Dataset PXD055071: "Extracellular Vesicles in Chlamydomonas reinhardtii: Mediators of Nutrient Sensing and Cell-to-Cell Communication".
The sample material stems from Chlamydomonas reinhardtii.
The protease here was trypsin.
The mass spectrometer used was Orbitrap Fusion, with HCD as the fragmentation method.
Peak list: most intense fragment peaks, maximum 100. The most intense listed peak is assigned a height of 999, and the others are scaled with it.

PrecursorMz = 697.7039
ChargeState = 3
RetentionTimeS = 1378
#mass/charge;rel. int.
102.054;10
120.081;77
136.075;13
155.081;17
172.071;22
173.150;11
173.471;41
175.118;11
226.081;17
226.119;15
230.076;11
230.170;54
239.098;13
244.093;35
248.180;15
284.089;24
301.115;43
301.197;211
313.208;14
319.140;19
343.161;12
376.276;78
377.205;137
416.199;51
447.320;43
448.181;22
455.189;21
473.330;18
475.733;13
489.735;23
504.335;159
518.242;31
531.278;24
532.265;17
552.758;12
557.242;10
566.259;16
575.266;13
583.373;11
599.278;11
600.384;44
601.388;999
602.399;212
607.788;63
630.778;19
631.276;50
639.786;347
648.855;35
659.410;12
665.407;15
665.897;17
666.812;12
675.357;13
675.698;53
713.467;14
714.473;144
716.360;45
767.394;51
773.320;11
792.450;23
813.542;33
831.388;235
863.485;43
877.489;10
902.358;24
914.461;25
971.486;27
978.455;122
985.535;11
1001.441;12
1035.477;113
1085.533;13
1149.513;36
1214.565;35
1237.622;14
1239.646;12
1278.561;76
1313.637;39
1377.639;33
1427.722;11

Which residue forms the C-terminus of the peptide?
Lysine, symbol K.

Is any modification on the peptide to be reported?
Yes, report a TMT 6/10/11-plex tag on the N-terminus, oxidation on M1 and a TMT 6/10/11-plex tag on K16.

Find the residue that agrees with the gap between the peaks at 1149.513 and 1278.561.
The two peaks differ by 129.048; this matches glutamate (E), residue mass 129.043.

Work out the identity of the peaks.
- y1 +K(+229.16), 376.276
- y3 +GA, 504.335
- y4 +P, 601.388
- y4(2+), 301.197
- y5 +I, 714.473
- y6 +V, 813.542
- b1 +(+229.16)-M(+15.99), 377.205
- b3 +PG, 531.278
- b5 +AN, 716.360
- b6 +D, 831.388
- b7 +F, 978.455
- b8 +G, 1035.477
- b9 +N, 1149.513
- b10 +E, 1278.561
- b11 +V, 1377.639
- y4-H2O, 583.373
- b6-CH4SO, 767.394
- b7-CH4SO, 914.461
- b10-CH4SO, 1214.565
- b11-CH4SO, 1313.637
- internal PG, 155.081
- internal GN, 172.071
- internal NE-H2O, 226.081
- internal PGA, 226.119
- internal ND, 230.076
- internal NE, 244.093
- internal AND, 301.115
- internal FGN, 319.140
- internal NEV, 343.161
- internal ANDF, 448.181
- internal PGAND, 455.189
- imm E, 102.054
- imm F, 120.081
- whole tag, 230.170

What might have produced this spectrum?
(+229.16)-M(+15.99)PGANDFGNEVIPGAK(+229.16)
Confidence: 0.99

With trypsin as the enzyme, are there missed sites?
Zero.